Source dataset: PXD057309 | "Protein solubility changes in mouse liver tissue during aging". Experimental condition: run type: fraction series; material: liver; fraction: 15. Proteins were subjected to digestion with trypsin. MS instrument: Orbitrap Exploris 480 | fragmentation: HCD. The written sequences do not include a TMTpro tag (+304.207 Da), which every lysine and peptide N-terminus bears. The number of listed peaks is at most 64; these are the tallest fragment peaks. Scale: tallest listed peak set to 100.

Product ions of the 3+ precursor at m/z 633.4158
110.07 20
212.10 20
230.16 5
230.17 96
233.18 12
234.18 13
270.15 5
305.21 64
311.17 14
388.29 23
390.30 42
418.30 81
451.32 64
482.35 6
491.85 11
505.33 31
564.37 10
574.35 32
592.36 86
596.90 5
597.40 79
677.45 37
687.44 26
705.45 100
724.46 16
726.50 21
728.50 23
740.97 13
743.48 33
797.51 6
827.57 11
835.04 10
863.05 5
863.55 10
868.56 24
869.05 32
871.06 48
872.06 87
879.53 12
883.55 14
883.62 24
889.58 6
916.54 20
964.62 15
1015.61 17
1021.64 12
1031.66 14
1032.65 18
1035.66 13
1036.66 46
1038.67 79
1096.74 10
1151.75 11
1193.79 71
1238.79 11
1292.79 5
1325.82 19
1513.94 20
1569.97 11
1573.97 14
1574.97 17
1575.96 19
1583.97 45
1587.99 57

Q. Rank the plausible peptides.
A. ISSLPNVKK 0.99

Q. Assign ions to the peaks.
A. 212.10 -> int. PN; 305.21 -> whole tag; 311.17 -> int. PNV; 390.30 -> a1; 418.30 -> b1; 451.32 -> y1; 491.85 -> y3^2; 505.33 -> b2; 564.37 -> a3; 574.35 -> b3-18; 592.36 -> b3; 597.40 -> y5^2; 677.45 -> a4; 687.44 -> b4-18; 705.45 -> b4; 724.46 -> b8^2; 740.97 -> y8^2; 743.48 -> int. PNVK; 883.62 -> y2; 916.54 -> b6; 1015.61 -> b7; 1096.74 -> y4; 1193.79 -> y5

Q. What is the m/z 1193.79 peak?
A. The m/z 1193.79 peak is y5, meaning the last 5 residues (PNVKK), charge 1+.

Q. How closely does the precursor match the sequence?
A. By calculation the m/z is 633.4133, which means an error of +3.9 ppm.

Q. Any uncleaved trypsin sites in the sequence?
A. 1, located after K8.